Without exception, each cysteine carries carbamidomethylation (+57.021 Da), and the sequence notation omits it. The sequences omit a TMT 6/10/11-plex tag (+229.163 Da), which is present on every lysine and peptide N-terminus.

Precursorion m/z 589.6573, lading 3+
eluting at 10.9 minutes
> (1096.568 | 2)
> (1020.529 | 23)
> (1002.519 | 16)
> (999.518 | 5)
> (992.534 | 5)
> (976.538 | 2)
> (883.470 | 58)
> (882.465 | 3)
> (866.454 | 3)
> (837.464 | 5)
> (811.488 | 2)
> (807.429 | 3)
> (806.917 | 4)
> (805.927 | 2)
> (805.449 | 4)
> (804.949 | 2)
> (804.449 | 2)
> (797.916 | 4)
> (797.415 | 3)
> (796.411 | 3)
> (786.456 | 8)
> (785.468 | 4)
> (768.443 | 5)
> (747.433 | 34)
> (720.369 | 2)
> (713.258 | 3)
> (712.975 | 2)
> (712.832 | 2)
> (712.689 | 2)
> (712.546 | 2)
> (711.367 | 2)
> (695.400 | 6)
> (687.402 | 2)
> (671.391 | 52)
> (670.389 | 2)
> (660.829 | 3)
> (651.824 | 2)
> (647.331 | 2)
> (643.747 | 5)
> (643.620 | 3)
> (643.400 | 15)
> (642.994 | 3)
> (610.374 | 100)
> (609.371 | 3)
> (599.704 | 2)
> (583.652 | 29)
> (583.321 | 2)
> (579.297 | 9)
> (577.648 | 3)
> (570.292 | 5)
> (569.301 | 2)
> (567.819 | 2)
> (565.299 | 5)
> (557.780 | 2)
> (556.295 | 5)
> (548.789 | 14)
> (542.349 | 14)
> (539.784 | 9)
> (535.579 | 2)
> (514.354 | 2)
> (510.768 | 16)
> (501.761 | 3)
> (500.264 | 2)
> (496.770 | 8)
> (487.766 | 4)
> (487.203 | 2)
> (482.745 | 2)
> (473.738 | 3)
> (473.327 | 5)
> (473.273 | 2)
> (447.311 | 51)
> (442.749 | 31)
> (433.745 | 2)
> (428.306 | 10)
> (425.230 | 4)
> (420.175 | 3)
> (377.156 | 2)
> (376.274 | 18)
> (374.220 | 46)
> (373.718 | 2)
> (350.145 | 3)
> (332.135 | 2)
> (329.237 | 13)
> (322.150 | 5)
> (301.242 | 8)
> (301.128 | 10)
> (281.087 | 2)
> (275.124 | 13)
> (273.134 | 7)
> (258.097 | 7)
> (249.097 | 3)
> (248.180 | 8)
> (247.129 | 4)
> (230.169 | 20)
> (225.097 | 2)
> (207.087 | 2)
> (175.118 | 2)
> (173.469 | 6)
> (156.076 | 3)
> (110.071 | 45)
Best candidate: VVNEPN[Deamidated]HHYAK
How sure: 0.99
Modifications: deamidation on N6
Chemical formula: C74[13C]8H125N19[15N]2O22
Theoretical neutral mass: 1765.9517 Da
Error: -0.9 ppm
Bonds covered: 10 of 10
Stretches of unproven order: none
Peak assignments: imm H = 110.071; tag ion = 230.169; HH-28 internal = 247.129; HY-28 internal = 273.134; HH internal = 275.124; HY internal = 301.128; a1 = 301.242; b1 = 329.237; PN[Deamidated]H internal = 350.145; y4^2 = 374.220; y1 = 376.274; b2 = 428.306; y5^2 = 442.749; y2 = 447.311; PN[Deamidated]HH internal = 487.203; y6^2 = 500.264; b7-18^2 = 501.761; b7^2 = 510.768; a3 = 514.354; b3 = 542.349; y7^2 = 548.789; b8-18^2 = 570.292; b8^2 = 579.297; prec-18^3 = 583.652; y3 = 610.374; a4 = 643.400; b9-18^2 = 651.824; b9^2 = 660.829; b4 = 671.391; y4 = 747.433; b5 = 768.443; b6 = 883.470; a7 = 992.534; y6 = 999.518; b7-18 = 1002.519; b7 = 1020.529; y7 = 1096.568

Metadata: Taxon: Thermochaetoides thermophila. Sample conditions: strain: CGMCC 3.17990; material: mycelium; medium: CCM medium; time: 3 days growth; temperature: 30, 50 and 55 °C mixed in one TMT set; fraction: 12. Proteins were cut into peptides with trypsin. The instrument was Q Exactive Plus, and the fragmentation method was HCD.